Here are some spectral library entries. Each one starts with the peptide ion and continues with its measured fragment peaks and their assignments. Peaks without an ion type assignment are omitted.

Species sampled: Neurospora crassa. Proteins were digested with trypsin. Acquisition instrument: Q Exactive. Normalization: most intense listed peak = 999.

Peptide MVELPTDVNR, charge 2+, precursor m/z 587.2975
102.055, 57 immonium E
104.053, 186 immonium M
171.113, 60 int. PT-CO
175.119, 302 y1
199.108, 49 int. PT
201.123, 91 int. VE-CO
203.121, 999 a2
215.139, 138 int. EL-CO
229.117, 98 int. VE
231.116, 488 b2
243.133, 71 int. EL
314.135, 79 int. PTD
351.182, 98 y6²⁺
360.158, 263 b3
388.230, 285 y3
413.202, 55 int. PTDV
503.254, 42 y4
604.306, 89 y5
684.330, 77 y6-NH3
701.356, 833 y6
814.440, 170 y7
925.471, 74 y8-H2O
943.483, 295 y8
Match probability: 99%

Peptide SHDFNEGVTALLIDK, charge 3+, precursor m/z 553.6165
102.055, 459 immonium E
110.072, 513 immonium H
120.081, 763 immonium F
129.102, 808 y1-H2O
130.086, 185 y1-NH3
145.097, 554 int. TA-CO
147.113, 578 y1
157.133, 145 int. AL-CO
173.092, 568 int. TA
173.128, 126 int. VT-CO
185.129, 288 int. AL
199.180, 479 int. LL-CO
201.123, 206 int. VT
225.098, 785 b2
227.175, 400 int. LL
244.129, 140 y2-H2O
253.093, 124 int. HD
262.140, 999 y2
268.165, 174 int. TAL-H2O
286.176, 819 int. TAL
298.212, 290 int. ALL
322.113, 142 b3-H2O
340.124, 608 b3
365.642, 152 b6²⁺
375.224, 620 y3
399.259, 425 int. TALL
487.195, 315 b4
488.308, 608 y4
601.240, 465 b5
601.393, 613 y5
672.430, 379 y6
730.274, 218 b6
770.279, 220 b7-NH3
773.478, 689 y7
787.300, 801 b7
Match probability: 99%

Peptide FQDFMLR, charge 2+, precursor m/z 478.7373
101.072, 23 immonium Q
104.053, 40 immonium M
120.081, 999 immonium F
158.092, 49 y1-NH3
175.119, 203 y1
217.137, 25 int. ML-CO
235.107, 59 int. DF-CO
245.131, 19 int. ML
259.108, 33 b2-NH3
263.102, 55 int. DF
271.176, 60 y2-NH3
276.134, 27 b2
288.203, 51 y2
374.135, 24 b3-NH3
391.159, 21 b3
394.143, 26 int. DFM
396.195, 28 y6-H2O²⁺
402.216, 20 y3-NH3
419.243, 51 y3
566.312, 180 y4
681.338, 210 y5
792.370, 93 y6-NH3
809.396, 46 y6
Match probability: 99%